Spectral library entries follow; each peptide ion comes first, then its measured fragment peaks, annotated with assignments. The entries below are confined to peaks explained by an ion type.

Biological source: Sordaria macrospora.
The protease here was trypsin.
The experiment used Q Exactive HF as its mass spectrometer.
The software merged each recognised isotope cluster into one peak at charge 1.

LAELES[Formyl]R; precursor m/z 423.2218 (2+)
86.097	9999 <imm. L/I>
102.055	564 <imm. E>
112.087	122 <imm. R-NH3>
157.134	5366 <a2+>
158.092	186 <y1-NH3+>
173.093	338 <internal AE-CO>
175.119	1288 <y1+>
185.129	3217 <b2+>
201.088	596 <internal AE>
215.139	357 <internal EL-CO>
225.122	289 <internal EL-H2O>
243.135	155 <internal EL>
290.146	1664 <y2+>
314.171	514 <b3+>
401.177	182 <y3-H2O+>
419.191	1008 <y3+>
532.274	2361 <y4+>
643.303	676 <y5-H2O+>
661.316	4233 <y5+>
732.352	3003 <y6+>
Match confidence: 90%

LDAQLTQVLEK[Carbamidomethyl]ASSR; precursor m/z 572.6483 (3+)
159.077	904 <internal AS>
175.119	1576 <y1+>
187.072	1158 <internal DA>
187.145	483 <internal LT-CO>
197.129	1266 <internal LT-H2O>
200.103	3383 <internal AQ>
201.124	3369 <a2+>
212.105	494 <internal TQ-H2O>
214.156	537 <internal QL-CO>
215.139	812 <internal LT>
228.135	442 <internal QV>
229.119	6464 <b2+>
230.114	2683 <internal TQ>
242.151	572 <internal QL>
262.152	565 <y2+>
300.155	1256 <b3+>
313.189	565 <internal AQL>
315.130	1920 <internal DAQ>
325.187	1277 <internal QLT-H2O>
329.183	1234 <internal TQV>
343.199	1224 <internal QLT>
349.184	1621 <y3+>
410.202	477 <b4-H2O+>
420.220	2605 <y4+>
428.211	1088 <b4+>
528.795	756 <y9-H2O++>
605.338	3156 <y5+>
635.861	451 <y11-H2O++>
699.896	521 <y12-H2O++>
708.902	486 <y12++>
734.381	4838 <y6+>
801.935	1600 <y14++>
847.464	9970 <y7+>
946.534	6630 <y8+>
1057.568	3486 <y9-NH3+>
1074.591	3952 <y9+>
1175.640	9999 <y10+>
1271.691	1133 <y11-NH3+>
1288.726	6757 <y11+>
1398.766	867 <y12-H2O+>
1399.760	2790 <y12-NH3+>
Match confidence: 90%

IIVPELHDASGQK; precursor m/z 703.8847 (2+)
129.103	305 <y1-H2O+>
130.087	167 <y1-NH3+>
147.113	375 <y1+>
199.109	235 <internal PE-CO>
199.181	3220 <a2+>
227.103	774 <internal PE>
227.176	4914 <b2+>
326.246	314 <b3+>
340.187	410 <internal PEL>
371.677	146 <y7++>
419.223	130 <y4+>
477.246	153 <internal PELH>
490.262	467 <y5+>
532.264	145 <y10-H2O++>
532.755	148 <y10-NH3++>
592.272	287 <internal PELHD>
605.289	689 <y6+>
663.310	266 <internal PELHDA>
742.350	972 <y7+>
855.434	1147 <y8+>
966.460	166 <y9-H2O+>
984.475	532 <y9+>
1081.530	9999 <y10+>
1180.600	2026 <y11+>
Match confidence: 99%

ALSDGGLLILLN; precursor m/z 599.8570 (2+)
86.097	9555 <imm. L/I>
87.056	1337 <imm. N>
88.040	104 <imm. D>
116.035	143 <y1-NH3+>
133.061	9999 <y1+>
157.134	3357 <a2+>
185.129	1824 <b2+>
199.181	2356 <internal LL-CO>
201.124	248 <internal LS>
227.176	3315 <internal LL>
228.135	698 <y2-H2O+>
229.119	1280 <y2-NH3+>
246.146	3640 <y2+>
284.196	131 <internal GLL>
340.260	918 <internal LLI>
341.220	894 <y3-H2O+>
343.162	559 <internal DGGL>
359.230	337 <y3+>
387.188	136 <b4+>
454.300	617 <y4-H2O+>
483.220	718 <b6-H2O+>
501.228	628 <b6+>
586.323	495 <a7+>
596.303	1160 <b7-H2O+>
614.317	1788 <b7+>
699.404	764 <a8+>
709.389	1774 <b8-H2O+>
727.401	3281 <b8+>
822.470	961 <b9-H2O+>
840.483	1788 <b9+>
Match confidence: 99%

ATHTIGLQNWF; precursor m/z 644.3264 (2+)
101.072	2120 <imm. Q>
110.072	1749 <imm. H>
120.081	4118 <imm. F>
155.082	340 <b2-H2O+>
159.092	9999 <imm. W>
166.087	834 <y1+>
310.150	655 <b3+>
352.165	679 <y2+>
393.188	947 <b4-H2O+>
411.199	1701 <b4+>
506.274	1533 <b5-H2O+>
524.285	786 <b5+>
563.292	527 <b6-H2O+>
581.305	1704 <b6+>
676.381	896 <b7-H2O+>
694.391	1660 <b7+>
804.433	501 <b8-H2O+>
822.453	1098 <b8+>
918.480	354 <b9-H2O+>
919.463	463 <b9-NH3+>
936.495	2293 <b9+>
Match confidence: 99%